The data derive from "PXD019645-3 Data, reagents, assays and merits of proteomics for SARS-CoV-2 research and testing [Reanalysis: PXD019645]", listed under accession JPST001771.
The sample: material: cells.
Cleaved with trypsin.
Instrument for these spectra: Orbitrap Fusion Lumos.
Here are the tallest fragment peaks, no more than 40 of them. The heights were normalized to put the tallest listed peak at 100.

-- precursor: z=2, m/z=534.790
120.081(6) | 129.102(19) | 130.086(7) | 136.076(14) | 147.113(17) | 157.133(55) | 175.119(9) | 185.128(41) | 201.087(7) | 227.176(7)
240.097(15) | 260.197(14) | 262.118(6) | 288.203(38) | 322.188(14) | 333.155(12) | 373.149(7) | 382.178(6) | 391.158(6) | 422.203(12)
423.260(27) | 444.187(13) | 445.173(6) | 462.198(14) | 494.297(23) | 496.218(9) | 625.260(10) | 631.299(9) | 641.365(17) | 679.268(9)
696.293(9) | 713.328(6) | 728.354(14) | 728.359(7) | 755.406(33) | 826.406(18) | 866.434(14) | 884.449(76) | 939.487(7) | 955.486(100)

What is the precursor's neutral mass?
Neutral mass: 1067.565 Da; formula: (m/z − 1.00728) × 2.

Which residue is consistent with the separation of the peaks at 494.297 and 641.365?
That is a gap of 147.068, so it matches phenylalanine (F) (residue mass 147.068).

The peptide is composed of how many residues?
Peptide length = 9 residues.

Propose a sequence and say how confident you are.
IAENFAYIK
ID confidence: near certain

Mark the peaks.
120.081 Imm-F, 129.102 y1-H2O, 130.086 y1-NH3, 136.076 Imm-Y, 147.113 y1, 157.133 a2, 185.128 b2, 201.087 int(AE), 260.197 y2, 262.118 int(NF), 333.155 int(NFA), 373.149 int(ENF-H2O), 382.178 int(FAY), 391.158 int(ENF), 423.260 y3, 462.198 int(AENF), 494.297 y4, 496.218 int(NFAY), 641.365 y5, 755.406 y6, 866.434 y7-H2O, 884.449 y7, 955.486 y8

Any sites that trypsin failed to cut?
Zero.